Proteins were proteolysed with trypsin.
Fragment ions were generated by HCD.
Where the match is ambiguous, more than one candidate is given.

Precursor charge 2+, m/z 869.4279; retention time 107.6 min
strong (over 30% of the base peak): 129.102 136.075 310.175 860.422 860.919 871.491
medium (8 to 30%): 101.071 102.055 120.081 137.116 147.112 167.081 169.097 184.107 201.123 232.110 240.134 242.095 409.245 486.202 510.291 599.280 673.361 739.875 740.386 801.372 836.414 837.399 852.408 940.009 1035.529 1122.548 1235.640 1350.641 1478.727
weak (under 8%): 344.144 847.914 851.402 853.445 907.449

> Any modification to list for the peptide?
The answer is no.

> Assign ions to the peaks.
147.112 (y1), 310.175 (y2), 409.245 (y3), 510.291 (y4), 673.361 (y5), 836.414 (y6), 907.449 (y7), 1035.529 (y8), 1122.548 (y9), 1235.640 (y10), 1350.641 (y11), 1478.727 (y12), 739.875 (y12++), 129.102 (y1-H2O), 242.095 (b2-H2O), 486.202 (b4-NH3), 599.280 (b5-NH3), 101.071 (a1), 232.110 (a2), 860.422 (p-H2O++), 860.919 (p-NH3++), 201.123 (int IS), 136.075 (Imm-Y)

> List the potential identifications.
- QMKDISQAYYTVYK, 99%